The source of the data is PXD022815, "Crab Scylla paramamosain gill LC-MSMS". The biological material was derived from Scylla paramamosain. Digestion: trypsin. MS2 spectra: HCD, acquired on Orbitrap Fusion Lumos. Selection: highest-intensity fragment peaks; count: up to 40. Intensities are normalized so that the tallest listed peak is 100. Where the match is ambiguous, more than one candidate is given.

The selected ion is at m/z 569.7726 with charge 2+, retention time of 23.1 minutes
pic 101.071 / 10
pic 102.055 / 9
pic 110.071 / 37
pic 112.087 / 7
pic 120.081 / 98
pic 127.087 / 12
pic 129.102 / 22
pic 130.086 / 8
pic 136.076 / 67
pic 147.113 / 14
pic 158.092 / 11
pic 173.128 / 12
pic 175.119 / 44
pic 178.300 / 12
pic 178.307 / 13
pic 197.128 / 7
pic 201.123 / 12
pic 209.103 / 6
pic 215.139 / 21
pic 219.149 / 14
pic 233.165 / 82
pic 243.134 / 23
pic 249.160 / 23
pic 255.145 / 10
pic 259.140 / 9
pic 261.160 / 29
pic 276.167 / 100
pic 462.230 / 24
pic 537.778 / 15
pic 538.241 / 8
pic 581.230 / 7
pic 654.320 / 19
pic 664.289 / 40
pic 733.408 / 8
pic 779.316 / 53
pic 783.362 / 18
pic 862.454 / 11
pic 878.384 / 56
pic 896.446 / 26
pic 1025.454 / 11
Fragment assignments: {"112.087": "immonium R-NH3", "120.081": "immonium F", "158.092": "y1-NH3", "175.119": "y1", "233.165": "a2", "259.140": "y2-NH3", "261.160": "b2", "276.167": "y2", "462.230": "y4", "664.289": "y6", "779.316": "y7", "878.384": "y8", "1025.454": "y9"}
Leading candidate: LFVDSDADTR
ID confidence: 99%
Next best: n/a
Precursor error: +0.4 ppm | Explained intensity: 56% | Bond coverage: 7 of 9 | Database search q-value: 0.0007 | From protein: uridine/cytidine kinase (O3P69_013380, A0AAW0U1C7) | Position in protein: 245-254 | Neutral mass: 1137.531 Da | Residues whose order the peaks leave open: S5-D6, A7-D8